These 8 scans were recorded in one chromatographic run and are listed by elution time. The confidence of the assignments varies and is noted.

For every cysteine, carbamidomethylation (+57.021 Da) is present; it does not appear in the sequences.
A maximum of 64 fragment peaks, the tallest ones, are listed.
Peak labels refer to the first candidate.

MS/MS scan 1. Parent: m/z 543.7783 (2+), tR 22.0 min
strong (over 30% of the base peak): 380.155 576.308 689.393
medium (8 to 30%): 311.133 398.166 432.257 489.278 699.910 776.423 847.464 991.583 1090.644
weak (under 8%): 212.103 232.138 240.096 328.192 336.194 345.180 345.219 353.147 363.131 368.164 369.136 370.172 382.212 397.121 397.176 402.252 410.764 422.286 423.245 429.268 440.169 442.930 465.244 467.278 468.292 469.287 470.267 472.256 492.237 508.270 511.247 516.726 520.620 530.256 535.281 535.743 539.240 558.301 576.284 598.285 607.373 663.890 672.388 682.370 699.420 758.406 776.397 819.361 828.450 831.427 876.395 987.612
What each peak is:
* 212.10 = a2
* 232.14 = y2
* 240.10 = b2
* 311.13 = b3
* 328.19 = y3-NH3
* 336.19 = y7-H2O 2+
* 345.22 = y3
* 370.17 = a4
* 380.16 = b4-H2O
* 398.17 = b4
* 432.26 = y4
* 472.26 = y5-NH3
* 489.28 = y5
* 511.25 = b5
* 558.30 = y6-H2O
* 576.31 = y6
* 598.29 = b6
* 689.39 = y7
* 758.41 = y8-H2O
* 776.42 = y8
* 847.46 = y9
Ranked matches:
1. [-18.0106]-EQASLSGSIGR: 75%

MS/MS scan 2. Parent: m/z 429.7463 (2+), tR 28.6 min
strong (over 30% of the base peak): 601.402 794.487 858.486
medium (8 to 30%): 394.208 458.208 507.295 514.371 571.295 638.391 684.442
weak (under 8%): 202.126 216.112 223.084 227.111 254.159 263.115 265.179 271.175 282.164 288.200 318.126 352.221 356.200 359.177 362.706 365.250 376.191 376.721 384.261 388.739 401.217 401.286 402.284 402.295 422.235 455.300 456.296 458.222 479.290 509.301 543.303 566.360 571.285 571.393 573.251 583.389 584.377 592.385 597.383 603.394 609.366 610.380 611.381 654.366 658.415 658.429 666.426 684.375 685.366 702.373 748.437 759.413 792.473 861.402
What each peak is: -
Ranked matches: no peptide assigned

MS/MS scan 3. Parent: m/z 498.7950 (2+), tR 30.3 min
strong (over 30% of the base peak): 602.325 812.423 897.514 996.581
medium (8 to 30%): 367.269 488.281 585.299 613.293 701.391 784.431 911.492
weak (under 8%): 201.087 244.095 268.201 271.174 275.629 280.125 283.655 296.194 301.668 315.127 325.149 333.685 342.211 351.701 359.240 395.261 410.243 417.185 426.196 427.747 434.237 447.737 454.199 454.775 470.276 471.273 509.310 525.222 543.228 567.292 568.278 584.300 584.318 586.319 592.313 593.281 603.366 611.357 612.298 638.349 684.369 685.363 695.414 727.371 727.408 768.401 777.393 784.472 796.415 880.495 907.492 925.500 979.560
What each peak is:
* 201.09 = internal-EA
* 268.20 = a3
* 271.17 = y2-NH3
* 296.19 = b3
* 301.67 = y5 2+
* 315.13 = internal-NEA
* 342.21 = y3-NH3
* 359.24 = y3
* 367.27 = a4
* 395.26 = b4
* 426.20 = internal-T[-18.0106]VNE
* 470.28 = y4-H2O
* 488.28 = y4
* 509.31 = b5
* 584.32 = y5-H2O
* 585.30 = y5-NH3
* 602.33 = y5
* 638.35 = b6
* 684.37 = y6-NH3
* 701.39 = y6
* 784.43 = y7
* 880.50 = y8-NH3
* 897.51 = y8
* 996.58 = precursor
Ranked matches:
1. VLT[-18.0106]VNEALR: 90%
Calculated monoisotopic mass: 995.5764 Da | Bonds covered: 6 of 8 | Stretches of unproven order: A7-R9

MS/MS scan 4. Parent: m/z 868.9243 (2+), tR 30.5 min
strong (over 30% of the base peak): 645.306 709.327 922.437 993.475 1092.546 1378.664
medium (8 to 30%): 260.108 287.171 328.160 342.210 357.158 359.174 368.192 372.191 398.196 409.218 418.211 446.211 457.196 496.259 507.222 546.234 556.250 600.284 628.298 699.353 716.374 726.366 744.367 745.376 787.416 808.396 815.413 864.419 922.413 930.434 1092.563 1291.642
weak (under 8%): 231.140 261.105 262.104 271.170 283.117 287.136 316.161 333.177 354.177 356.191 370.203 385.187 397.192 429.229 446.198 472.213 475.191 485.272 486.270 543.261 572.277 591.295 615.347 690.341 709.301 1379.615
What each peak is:
* 260.11 = b3
* 287.14 = internal-SGAA
* 359.17 = b4
* 409.22 = y3
* 418.21 = a5
* 446.21 = b5
* 507.22 = y4-NH3
* 556.25 = b7-H2O
* 645.31 = b8
* 709.33 = y7
* 716.37 = a9
* 726.37 = b9-H2O
* 744.37 = b9
* 787.42 = a10
* 808.40 = y8
* 815.41 = b10
* 922.44 = y10
* 993.48 = y11
* 1092.55 = y12
* 1291.64 = y15
* 1378.66 = y16
Ranked matches:
1. GAMVSGAAVAGGVGGAN[+0.9840]YAR: 85%
Calculated monoisotopic mass: 1735.8312 Da | Bonds covered: 9 of 19 | Stretches of unproven order: G1-M3, G6-A8, G14-N17, Y18-R20

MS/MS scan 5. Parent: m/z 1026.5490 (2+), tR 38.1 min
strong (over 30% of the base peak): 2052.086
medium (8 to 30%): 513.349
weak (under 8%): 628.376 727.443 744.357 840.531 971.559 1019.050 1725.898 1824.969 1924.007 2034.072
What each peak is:
* 513.35 = y4
* 628.38 = y5
* 727.44 = y6
* 744.36 = b8
* 840.53 = y7
* 971.56 = y8
* 1725.90 = y16
* 1824.97 = y17
* 2052.09 = precursor
Ranked matches:
1. NIVSGGTDSHLMLVDLRPK: 90%
Calculated monoisotopic mass: 2051.0834 Da | Bonds covered: 8 of 18 | Stretches of unproven order: N1-I2, S4-D8, S9-L11, L16-K19

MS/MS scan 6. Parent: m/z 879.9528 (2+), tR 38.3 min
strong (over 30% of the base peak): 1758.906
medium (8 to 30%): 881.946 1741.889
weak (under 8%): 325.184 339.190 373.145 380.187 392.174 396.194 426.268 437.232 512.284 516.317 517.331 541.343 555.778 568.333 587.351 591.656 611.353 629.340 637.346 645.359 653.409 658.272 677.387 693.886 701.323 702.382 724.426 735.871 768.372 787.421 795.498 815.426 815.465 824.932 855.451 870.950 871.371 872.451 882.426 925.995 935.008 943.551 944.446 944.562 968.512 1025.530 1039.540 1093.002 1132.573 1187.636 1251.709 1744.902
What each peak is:
* 373.15 = b3
* 516.32 = y4
* 587.35 = y5
* 637.35 = y11 2+
* 693.89 = y12 2+
* 701.32 = b6
* 702.38 = y6
* 815.43 = y14 2+
* 815.47 = y7
* 870.95 = precursor-H2O 2+
* 943.55 = y8
* 944.45 = b8
* 944.56 = y8 M+1
* 1039.54 = b9-H2O
* 1758.91 = precursor
Ranked matches:
1. Q[+0.9840]GWLSQDKLDAIVER: 80%

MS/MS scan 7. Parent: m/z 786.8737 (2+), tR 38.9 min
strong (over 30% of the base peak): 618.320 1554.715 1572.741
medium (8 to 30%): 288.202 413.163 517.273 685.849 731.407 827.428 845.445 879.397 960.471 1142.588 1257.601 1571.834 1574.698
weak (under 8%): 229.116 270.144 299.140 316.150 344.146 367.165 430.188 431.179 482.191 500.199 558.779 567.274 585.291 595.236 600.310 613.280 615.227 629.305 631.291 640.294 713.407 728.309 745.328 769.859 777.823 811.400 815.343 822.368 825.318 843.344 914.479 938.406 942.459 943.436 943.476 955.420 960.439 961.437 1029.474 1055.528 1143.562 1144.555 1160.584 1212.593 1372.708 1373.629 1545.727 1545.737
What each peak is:
* 229.12 = internal-DI
* 288.20 = y2
* 316.15 = b3
* 413.16 = b4
* 482.19 = b5-H2O
* 500.20 = b5
* 517.27 = y4
* 585.29 = a6
* 600.31 = y5-H2O
* 613.28 = b6
* 618.32 = y5
* 629.31 = y11 2+
* 685.85 = y12 2+
* 728.31 = b7
* 731.41 = y6
* 825.32 = b8-NH3
* 827.43 = y7-H2O
* 845.45 = y7
* 938.41 = b9-NH3
* 942.46 = y8-H2O
* 943.44 = y8-NH3
* 955.42 = b9
* 960.47 = y8
* 1055.53 = y9-H2O
* 1142.59 = y10-H2O
* 1143.56 = y10-NH3
* 1144.56 = y10-NH3 M+1
* 1160.58 = y10
* 1257.60 = y11
* 1572.74 = precursor
Ranked matches:
1. SDID[-18.0106]SLDNITNDLR: 50%
2. SDIDS[-18.0106]LDNITNDLR: 35%
These differ only in where the modification sits.

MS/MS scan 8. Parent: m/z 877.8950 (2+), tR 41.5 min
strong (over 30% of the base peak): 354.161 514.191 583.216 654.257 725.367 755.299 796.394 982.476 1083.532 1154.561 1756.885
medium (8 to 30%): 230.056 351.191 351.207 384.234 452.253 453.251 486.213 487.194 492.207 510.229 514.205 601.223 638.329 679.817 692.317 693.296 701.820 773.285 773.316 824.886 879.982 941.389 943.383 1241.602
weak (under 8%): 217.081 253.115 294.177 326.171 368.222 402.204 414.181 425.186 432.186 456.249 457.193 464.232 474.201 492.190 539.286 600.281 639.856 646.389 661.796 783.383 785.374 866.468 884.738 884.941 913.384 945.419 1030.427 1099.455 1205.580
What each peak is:
* 294.18 = y2
* 326.17 = a3
* 351.21 = y3
* 354.16 = b3
* 432.19 = internal-SWTG
* 452.25 = y4
* 514.19 = b4
* 583.22 = b5-H2O
* 601.22 = b5
* 638.33 = y5
* 654.26 = b6-H2O
* 692.32 = y12-H2O 2+
* 725.37 = y6
* 755.30 = b7-H2O
* 773.32 = b7
* 796.39 = y7
* 941.39 = b8-H2O
* 982.48 = y8
* 1030.43 = b9
* 1083.53 = y9
* 1099.46 = b10-H2O
* 1154.56 = y10
* 1241.60 = y11
Ranked matches:
1. [-18.0106]-EEICSATWASWTGFK: 75%

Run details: The biological source of the sample is Caulobacter vibrioides NA1000. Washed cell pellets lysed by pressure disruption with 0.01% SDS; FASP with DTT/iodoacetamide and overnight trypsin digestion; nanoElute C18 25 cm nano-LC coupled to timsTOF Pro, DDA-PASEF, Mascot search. Digested with trypsin. Spectrometer: timsTOF Pro.